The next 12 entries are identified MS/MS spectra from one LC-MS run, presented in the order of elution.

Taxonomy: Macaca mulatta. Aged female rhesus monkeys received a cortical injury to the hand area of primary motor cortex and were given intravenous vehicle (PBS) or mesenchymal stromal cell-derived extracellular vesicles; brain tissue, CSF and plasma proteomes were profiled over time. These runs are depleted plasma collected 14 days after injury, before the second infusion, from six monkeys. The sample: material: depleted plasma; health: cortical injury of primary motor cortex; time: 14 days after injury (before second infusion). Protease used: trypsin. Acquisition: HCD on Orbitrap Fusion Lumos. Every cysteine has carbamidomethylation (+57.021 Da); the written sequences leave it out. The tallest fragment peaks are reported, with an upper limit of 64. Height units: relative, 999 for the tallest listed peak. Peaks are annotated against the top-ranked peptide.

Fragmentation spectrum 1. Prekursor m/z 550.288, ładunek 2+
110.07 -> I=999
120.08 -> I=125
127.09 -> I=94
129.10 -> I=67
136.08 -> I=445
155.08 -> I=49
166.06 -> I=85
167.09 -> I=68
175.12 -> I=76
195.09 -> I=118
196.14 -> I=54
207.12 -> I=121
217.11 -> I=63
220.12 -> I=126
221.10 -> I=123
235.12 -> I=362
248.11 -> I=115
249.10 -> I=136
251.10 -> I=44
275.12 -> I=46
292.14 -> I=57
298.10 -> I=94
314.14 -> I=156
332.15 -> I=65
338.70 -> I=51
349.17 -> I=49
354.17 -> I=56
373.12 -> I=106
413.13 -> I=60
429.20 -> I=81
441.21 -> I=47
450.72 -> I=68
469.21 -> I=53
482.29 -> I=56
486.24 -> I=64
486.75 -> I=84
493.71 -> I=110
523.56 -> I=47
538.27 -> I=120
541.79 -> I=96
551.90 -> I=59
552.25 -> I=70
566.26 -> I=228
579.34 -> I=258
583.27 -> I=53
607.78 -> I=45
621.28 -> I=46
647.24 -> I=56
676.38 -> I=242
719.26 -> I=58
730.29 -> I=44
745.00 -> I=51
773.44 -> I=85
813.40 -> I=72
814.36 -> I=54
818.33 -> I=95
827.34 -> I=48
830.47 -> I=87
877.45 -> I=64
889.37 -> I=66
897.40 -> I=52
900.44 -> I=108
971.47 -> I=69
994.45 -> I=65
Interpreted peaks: 110.07 is immonium H; 900.44 is y7; 175.12 is y1; 813.40 is y6; 971.47 is y8; 450.72 is y7++; 486.24 is y8++
Candidate peptides:
  KASHLDCIR | very high, 98%
PTMs: only the fixed ones
Explained intensity: 21%
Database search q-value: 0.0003

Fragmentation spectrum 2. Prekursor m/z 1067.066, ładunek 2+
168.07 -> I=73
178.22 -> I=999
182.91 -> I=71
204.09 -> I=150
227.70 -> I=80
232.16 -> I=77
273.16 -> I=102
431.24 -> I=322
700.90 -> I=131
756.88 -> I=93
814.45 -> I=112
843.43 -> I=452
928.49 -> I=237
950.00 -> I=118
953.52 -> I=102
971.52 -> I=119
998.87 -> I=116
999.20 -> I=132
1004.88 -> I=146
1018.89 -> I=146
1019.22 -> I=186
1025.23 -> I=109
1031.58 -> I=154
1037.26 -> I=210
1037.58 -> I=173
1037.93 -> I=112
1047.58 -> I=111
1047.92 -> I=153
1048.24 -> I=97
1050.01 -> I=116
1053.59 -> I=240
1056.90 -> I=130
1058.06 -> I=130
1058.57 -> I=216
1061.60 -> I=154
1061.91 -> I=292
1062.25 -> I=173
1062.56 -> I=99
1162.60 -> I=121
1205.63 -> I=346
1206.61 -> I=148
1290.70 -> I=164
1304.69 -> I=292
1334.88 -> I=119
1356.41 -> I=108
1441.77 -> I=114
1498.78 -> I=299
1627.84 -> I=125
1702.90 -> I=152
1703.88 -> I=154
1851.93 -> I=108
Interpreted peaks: 843.43 is y7; 1205.63 is y10; 431.24 is y3; 1498.78 is y13; 1304.69 is y11; 928.49 is b9; 1058.57 is precursor-NH3++; 1290.70 is b12; 1702.90 is b16; 1058.06 is precursor-H2O++; 1162.60 is b11; 971.52 is y8; 950.00 is y17++; 1441.77 is y12; 273.16 is internal SGK; 953.52 is y8-H2O
Candidate peptides:
  SFSGKKGHVSFKPSLDQQR | high, 90%
PTMs: none
Explained intensity: 37%
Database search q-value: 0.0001

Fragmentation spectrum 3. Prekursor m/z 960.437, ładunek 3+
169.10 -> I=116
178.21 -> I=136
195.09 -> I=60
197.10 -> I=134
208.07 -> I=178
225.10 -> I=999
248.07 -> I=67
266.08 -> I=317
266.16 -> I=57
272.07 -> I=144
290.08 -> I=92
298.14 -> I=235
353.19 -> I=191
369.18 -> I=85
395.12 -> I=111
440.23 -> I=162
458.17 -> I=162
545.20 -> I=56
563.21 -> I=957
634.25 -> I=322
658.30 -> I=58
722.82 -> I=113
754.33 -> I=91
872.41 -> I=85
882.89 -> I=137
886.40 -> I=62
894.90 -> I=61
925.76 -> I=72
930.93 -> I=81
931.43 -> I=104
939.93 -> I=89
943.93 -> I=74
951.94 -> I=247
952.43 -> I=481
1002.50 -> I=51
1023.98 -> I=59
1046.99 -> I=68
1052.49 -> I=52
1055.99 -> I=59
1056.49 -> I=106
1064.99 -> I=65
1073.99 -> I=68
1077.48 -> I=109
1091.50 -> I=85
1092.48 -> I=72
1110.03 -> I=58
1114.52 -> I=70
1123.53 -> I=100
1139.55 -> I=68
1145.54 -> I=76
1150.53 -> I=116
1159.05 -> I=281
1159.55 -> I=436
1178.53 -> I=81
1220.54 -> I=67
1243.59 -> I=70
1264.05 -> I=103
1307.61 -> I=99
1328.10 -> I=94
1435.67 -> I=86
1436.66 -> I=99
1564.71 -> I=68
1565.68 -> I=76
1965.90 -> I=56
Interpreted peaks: 225.10 is b2; 563.21 is y5; 1159.55 is b21++ isotope; 634.25 is y6; 266.08 is y2; 1159.05 is b21++; 298.14 is internal PAE; 353.19 is b3; 440.23 is b4; 458.17 is internal PAEC; 272.07 is internal EC-H2O; 197.10 is a2; 169.10 is internal AP; 1150.53 is b21-NH3++; 722.82 is b12++; 395.12 is y3; 1077.48 is b9; 931.43 is y25+++; 1264.05 is y23++; 1123.53 is b20++; 1307.61 is b24++; 1436.66 is y14 isotope; 1328.10 is y24++; 290.08 is internal EC; 1435.67 is y14; 1091.50 is y10; 369.18 is internal APAE; 1178.53 is b10; 1114.52 is b20-H2O++; 1073.99 is b19++; 1564.71 is y15; 1220.54 is y22++; 248.07 is y2-H2O; 1064.99 is b19-H2O++; 886.40 is b16-NH3++; 894.90 is b16++; 658.30 is b11++; 266.16 is internal HK; 545.20 is y5-H2O
Candidate peptides:
  SHKSYSCQVTHEGSTVEKTVAPAECS | very high, 99%
PTMs: only the fixed ones
Explained intensity: 72%
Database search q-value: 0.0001

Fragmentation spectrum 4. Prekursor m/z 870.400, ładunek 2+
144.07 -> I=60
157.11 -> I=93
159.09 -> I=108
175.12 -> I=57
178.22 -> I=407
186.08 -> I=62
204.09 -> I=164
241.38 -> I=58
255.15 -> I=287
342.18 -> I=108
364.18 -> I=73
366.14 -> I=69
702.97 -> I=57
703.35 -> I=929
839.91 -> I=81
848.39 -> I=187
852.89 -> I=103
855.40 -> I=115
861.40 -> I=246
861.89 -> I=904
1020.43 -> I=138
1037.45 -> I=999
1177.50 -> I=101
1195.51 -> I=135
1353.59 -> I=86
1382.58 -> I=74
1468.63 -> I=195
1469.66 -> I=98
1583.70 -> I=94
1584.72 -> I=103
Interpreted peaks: 1037.45 is b9; 703.35 is y6; 861.89 is precursor-NH3++; 255.15 is y2-NH3; 861.40 is precursor-H2O++; 1468.63 is b13; 1020.43 is b9-NH3; 1195.51 is b11; 159.09 is immonium W; 342.18 is y3-NH3; 1177.50 is y10; 1583.70 is y14; 157.11 is y1-H2O; 175.12 is y1
Candidate peptides:
  RFSATCQADGTWSPR | high, 90%
PTMs: only the fixed ones
Explained intensity: 71%
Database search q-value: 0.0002

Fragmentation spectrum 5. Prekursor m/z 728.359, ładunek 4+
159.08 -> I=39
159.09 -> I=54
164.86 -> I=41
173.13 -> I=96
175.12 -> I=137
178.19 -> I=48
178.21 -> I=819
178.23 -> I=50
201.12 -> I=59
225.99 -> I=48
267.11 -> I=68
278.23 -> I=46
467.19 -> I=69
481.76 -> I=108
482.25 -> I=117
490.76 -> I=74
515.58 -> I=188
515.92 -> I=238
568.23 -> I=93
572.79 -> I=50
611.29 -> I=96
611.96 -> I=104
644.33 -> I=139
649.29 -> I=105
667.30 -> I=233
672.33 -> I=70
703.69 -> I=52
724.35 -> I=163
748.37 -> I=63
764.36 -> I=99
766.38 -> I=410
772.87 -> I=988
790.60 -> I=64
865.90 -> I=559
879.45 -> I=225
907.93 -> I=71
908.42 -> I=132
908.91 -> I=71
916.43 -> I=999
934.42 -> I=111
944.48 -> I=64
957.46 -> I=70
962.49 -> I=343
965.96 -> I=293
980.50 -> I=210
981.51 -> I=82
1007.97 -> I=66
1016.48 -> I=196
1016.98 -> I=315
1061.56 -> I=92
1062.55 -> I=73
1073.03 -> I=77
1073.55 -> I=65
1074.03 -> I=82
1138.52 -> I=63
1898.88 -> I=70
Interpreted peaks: 916.43 is y14++; 772.87 is y11++; 865.90 is y13++; 766.38 is b7; 962.49 is b9-H2O; 1016.98 is y16++ isotope; 965.96 is y15++; 515.92 is y11+++ isotope; 667.30 is b6; 879.45 is b8; 980.50 is b9; 1016.48 is y16++; 515.58 is y11+++; 724.35 is y10++; 644.33 is y9++; 175.12 is y1; 908.42 is y14-NH3++ isotope; 482.25 is b9-H2O++ isotope; 481.76 is b9-H2O++; 649.29 is b6-H2O; 764.36 is y11-NH3++; 173.13 is internal TV-CO; 611.29 is y14+++; 568.23 is b5; 1061.56 is b10-H2O; 1073.03 is y17++; 490.76 is b9++; 907.93 is y14-NH3++; 957.46 is y15-NH3++; 467.19 is b4; 267.11 is internal EH; 1007.97 is y16-NH3++; 748.37 is b7-H2O; 201.12 is internal TV; 159.08 is internal TG
Candidate peptides:
  AEEHTVVLTVTGEPCHFPFQYHRR | very high, 99%
PTMs: only the fixed ones
Explained intensity: 77%
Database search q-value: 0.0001

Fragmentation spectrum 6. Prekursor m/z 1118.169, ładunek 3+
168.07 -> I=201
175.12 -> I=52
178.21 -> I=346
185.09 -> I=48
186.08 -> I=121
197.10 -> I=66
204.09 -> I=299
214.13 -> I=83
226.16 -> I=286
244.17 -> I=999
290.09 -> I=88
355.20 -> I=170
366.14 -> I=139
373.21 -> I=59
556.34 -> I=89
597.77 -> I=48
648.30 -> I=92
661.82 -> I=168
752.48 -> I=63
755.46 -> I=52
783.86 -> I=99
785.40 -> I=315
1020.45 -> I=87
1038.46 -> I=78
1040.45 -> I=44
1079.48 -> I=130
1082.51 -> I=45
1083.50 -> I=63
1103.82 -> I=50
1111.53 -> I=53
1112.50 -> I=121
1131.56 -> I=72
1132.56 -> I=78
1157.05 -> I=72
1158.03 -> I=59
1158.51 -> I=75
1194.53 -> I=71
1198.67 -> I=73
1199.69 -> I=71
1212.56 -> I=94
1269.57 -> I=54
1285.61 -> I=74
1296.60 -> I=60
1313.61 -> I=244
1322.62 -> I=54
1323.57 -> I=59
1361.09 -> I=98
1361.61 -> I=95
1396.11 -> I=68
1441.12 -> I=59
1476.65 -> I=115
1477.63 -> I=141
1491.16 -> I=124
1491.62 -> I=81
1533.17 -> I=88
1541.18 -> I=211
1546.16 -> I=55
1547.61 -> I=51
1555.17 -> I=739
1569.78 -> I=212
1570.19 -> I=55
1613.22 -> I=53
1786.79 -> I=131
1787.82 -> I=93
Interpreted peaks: 244.17 is y2; 1555.17 is b26++; 226.16 is y2-H2O; 1313.61 is b12; 355.20 is y3-H2O; 661.82 is y10++; 1786.79 is b16; 1112.50 is precursor-NH3+++; 783.86 is y12++; 1361.09 is b23++; 1212.56 is b11; 648.30 is b12-H2O++; 1020.45 is y16++; 214.13 is b2; 1038.46 is y8; 1285.61 is a12; 1194.53 is b11-H2O; 197.10 is b2-NH3; 1296.60 is b12-NH3; 1441.12 is b24++; 1158.03 is b20++; 373.21 is y3; 1546.16 is b26-H2O++; 1570.19 is y26++; 1322.62 is y10; 1111.53 is b10; 597.77 is b11-H2O++; 1040.45 is b9
Candidate peptides:
  GRPGPQTWCATTPNFDEDQRWGYCVEPK | high, 90%
PTMs: only the fixed ones
Explained intensity: 52%
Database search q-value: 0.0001

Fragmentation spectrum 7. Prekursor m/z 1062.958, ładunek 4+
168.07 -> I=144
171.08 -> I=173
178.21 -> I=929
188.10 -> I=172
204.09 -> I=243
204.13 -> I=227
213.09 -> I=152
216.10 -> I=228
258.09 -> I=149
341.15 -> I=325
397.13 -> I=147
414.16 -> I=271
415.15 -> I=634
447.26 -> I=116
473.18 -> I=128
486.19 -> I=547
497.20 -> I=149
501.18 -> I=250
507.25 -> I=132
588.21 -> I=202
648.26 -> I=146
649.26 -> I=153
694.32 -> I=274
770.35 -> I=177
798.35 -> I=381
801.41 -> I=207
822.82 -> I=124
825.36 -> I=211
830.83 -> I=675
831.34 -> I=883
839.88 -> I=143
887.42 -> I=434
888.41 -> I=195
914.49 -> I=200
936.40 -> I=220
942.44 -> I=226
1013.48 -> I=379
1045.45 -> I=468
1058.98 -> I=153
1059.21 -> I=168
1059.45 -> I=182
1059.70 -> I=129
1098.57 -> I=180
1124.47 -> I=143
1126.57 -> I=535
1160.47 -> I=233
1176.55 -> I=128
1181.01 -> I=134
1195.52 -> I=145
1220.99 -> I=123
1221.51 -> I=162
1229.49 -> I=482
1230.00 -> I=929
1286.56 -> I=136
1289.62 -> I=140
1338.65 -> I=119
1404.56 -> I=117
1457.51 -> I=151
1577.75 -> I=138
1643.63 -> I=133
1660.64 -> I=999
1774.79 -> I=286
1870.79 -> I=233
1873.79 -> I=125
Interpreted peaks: 1660.64 is y14; 1230.00 is y21++ isotope; 831.34 is y14++ isotope; 830.83 is y14++; 415.15 is b4-NH3; 486.19 is b5-NH3; 1229.49 is y21++; 1045.45 is y9; 887.42 is b16-H2O++; 341.15 is internal PDQ; 1774.79 is b16-NH3; 694.32 is y6; 414.16 is b4-H2O; 501.18 is internal PDQC; 1160.47 is y10; 1870.79 is y16; 216.10 is b2; 204.13 is y2; 825.36 is y7; 588.21 is internal PDQCS; 188.10 is a2; 649.26 is b6-NH3; 213.09 is internal PD; 258.09 is internal PC; 648.26 is b6-H2O; 839.88 is b15++; 1124.47 is y29+++; 1286.56 is b23-NH3++; 1181.01 is b21-H2O++; 1643.63 is y14-NH3; 473.18 is internal QCSP; 1873.79 is y32++; 1220.99 is y21-NH3++; 447.26 is y4
Candidate peptides:
  QSTDAYPDLRSCVNAIPDQCSPLPCNEDGYMSCKDGK | high, 90%
PTMs: only the fixed ones
Explained intensity: 62%
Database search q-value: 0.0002

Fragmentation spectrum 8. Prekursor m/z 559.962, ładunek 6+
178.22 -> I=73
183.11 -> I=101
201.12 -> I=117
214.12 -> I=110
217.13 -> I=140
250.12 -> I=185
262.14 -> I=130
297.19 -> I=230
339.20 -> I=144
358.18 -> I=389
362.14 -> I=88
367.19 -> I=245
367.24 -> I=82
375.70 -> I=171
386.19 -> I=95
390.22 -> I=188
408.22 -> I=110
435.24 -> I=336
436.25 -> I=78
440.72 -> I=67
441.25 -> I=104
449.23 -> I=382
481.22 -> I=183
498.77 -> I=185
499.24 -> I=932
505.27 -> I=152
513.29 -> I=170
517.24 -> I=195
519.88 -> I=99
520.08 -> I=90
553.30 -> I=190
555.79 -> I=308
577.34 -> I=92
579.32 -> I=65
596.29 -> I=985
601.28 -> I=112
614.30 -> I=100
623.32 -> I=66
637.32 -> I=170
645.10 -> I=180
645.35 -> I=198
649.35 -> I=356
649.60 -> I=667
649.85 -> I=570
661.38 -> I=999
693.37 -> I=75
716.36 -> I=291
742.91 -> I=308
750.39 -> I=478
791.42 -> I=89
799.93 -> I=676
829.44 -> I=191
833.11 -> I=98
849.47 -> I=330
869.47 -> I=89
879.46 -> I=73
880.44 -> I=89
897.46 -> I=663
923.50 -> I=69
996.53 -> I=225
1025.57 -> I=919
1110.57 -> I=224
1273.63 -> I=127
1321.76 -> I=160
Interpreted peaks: 661.38 is y11++; 596.29 is b5-H2O; 499.24 is b4-H2O; 1025.57 is y8; 799.93 is y13++; 849.47 is y14++; 742.91 is y12++; 555.79 is b9-NH3++; 716.36 is y5; 297.19 is internal PAK; 1110.57 is b9-NH3; 517.24 is b4; 829.44 is y6; 553.30 is y4; 250.12 is b4-H2O++; 513.29 is y8++; 1321.76 is y11; 339.20 is b3-H2O; 262.14 is y2; 201.12 is a2; 214.12 is internal VN; 441.25 is y11+++; 614.30 is b5; 833.11 is y21+++; 386.19 is internal KCP; 577.34 is y9++; 791.42 is y13-NH3++; 367.24 is internal PLR; 693.37 is internal PLRPDN; 579.32 is internal PLRPD
Candidate peptides:
  EVKCPFPLRPDNGFVNYPAKPVLYYKDK | high, 90%
PTMs: only the fixed ones
Explained intensity: 54%
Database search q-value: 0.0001

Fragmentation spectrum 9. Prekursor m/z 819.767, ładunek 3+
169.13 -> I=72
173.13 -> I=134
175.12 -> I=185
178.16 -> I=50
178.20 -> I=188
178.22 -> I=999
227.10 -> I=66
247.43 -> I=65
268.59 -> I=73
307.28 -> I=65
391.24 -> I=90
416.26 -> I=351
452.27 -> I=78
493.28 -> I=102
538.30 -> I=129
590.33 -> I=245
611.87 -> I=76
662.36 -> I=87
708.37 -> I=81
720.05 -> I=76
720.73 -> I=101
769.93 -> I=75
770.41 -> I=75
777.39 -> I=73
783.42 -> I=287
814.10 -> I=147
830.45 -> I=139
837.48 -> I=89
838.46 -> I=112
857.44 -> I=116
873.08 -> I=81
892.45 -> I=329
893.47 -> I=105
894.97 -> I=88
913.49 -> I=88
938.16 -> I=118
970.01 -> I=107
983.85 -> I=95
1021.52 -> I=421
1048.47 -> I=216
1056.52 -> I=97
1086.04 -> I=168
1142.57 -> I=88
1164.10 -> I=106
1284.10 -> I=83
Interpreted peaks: 1021.52 is b17++; 416.26 is y3; 892.45 is y7; 783.42 is b13++; 175.12 is y1; 814.10 is precursor-NH3+++; 830.45 is y13++; 1164.10 is y19-NH3++; 894.97 is y14++; 662.36 is b11++; 720.05 is y17+++; 777.39 is y6-H2O
Candidate peptides:
  IGENVRELQQRLEPYTDQLR | high, 90%
PTMs: none
Explained intensity: 35%
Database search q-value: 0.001

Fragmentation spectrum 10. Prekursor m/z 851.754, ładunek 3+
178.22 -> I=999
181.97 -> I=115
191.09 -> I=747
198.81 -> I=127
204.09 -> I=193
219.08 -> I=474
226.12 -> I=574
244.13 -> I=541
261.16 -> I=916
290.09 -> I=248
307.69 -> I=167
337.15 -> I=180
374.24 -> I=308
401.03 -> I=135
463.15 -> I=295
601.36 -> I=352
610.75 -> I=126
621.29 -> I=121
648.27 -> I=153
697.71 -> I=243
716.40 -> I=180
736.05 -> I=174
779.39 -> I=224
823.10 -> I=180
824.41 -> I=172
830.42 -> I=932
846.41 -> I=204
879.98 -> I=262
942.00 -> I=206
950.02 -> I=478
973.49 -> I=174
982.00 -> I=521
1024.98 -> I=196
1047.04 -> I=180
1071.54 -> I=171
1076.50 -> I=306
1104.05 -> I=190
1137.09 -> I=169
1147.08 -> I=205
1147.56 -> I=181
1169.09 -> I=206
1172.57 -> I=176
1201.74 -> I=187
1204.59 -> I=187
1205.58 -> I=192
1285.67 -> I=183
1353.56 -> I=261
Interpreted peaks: 830.42 is precursor-CH4SO+++; 261.16 is y2; 191.09 is a2; 244.13 is y2-NH3; 982.00 is y18++; 950.02 is y18-CH4SO++; 219.08 is b2; 601.36 is y11++; 374.24 is y3; 463.15 is b4; 879.98 is y16++; 1024.98 is b19++; 736.05 is y20+++; 973.49 is y18-NH3++; 648.27 is b6; 610.75 is b11-NH3++
Candidate peptides:
  SMEDKGM[+15.9949]TNINDGLLRGISMLNK | high, 90%
PTMs: oxidation on M7
Explained intensity: 48%
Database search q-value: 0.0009

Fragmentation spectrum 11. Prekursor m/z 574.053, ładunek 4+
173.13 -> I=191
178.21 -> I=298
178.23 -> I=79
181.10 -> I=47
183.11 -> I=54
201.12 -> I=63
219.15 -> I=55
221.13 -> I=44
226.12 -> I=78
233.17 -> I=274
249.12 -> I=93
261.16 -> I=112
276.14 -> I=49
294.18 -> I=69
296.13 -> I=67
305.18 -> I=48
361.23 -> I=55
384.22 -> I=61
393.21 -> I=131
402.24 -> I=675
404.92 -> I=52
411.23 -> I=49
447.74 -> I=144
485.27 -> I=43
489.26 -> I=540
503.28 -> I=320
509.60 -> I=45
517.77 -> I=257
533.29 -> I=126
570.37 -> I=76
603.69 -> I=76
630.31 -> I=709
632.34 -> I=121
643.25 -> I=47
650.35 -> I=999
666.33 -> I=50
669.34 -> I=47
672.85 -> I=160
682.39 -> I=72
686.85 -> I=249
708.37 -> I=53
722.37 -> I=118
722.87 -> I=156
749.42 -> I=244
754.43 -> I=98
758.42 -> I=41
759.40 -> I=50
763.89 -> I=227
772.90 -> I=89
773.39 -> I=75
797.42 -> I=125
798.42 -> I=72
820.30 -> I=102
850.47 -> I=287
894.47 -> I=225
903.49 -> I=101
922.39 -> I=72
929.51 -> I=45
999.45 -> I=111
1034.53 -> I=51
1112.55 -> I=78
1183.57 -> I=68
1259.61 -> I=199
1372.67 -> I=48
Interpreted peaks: 650.35 is y6; 630.31 is b11++; 402.24 is y4; 503.28 is y5; 850.47 is y8; 233.17 is a2; 686.85 is b12++; 749.42 is y7; 763.89 is b14-H2O++; 1259.61 is b11; 722.87 is b13++ isotope; 632.34 is y13++; 722.37 is b13++; 261.16 is b2; 903.49 is y9-H2O; 754.43 is b6; 249.12 is internal FT; 772.90 is b14++; 201.12 is y2-NH3; 384.22 is y4-H2O; 305.18 is y3; 221.13 is internal FT-CO; 485.27 is y5-H2O
Candidate peptides:
  LFKDIHFEGGDIATVFTPSAK | very high, 99%
PTMs: none
Explained intensity: 56%
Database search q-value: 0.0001

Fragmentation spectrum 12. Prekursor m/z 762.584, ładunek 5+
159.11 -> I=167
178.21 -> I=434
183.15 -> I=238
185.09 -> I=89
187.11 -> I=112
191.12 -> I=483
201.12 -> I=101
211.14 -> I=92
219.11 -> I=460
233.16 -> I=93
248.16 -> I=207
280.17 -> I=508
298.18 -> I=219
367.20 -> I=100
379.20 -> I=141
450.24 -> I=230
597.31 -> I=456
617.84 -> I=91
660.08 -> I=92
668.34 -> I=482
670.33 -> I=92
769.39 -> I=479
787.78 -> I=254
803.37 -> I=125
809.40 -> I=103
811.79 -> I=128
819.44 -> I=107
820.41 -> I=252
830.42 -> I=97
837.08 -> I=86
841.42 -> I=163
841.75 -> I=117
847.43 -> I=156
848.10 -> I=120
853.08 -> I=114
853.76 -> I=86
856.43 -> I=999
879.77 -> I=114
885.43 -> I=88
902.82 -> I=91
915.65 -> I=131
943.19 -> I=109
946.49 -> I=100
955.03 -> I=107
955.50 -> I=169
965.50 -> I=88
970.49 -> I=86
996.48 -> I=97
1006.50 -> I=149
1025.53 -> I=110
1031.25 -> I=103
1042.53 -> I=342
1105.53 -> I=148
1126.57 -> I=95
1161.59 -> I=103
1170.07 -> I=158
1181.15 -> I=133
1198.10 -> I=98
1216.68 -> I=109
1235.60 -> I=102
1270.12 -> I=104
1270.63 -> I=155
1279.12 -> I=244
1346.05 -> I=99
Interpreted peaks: 856.43 is y8; 280.17 is internal LSP-H2O; 191.12 is a2; 668.34 is y6; 769.39 is y7; 219.11 is b2; 597.31 is y5; 1042.53 is y10; 1279.12 is b22++; 183.15 is internal PL-CO; 450.24 is y4; 298.18 is internal LSP; 248.16 is y2; 955.50 is y9; 159.11 is internal SV-CO; 1170.07 is b20-H2O++; 1105.53 is b19++; 379.20 is y3; 853.08 is b22+++; 187.11 is internal SV; 1270.12 is b22-H2O++; 1235.60 is b21++; 201.12 is internal LS; 996.48 is b8; 211.14 is internal PL; 617.84 is y12-H2O++; 185.09 is internal SP; 885.43 is b23+++
Candidate peptides:
  FATTFYQHLADSKNDKDNIFLSPLSVSTAFAMTK | high, 90%
PTMs: none
Explained intensity: 61%
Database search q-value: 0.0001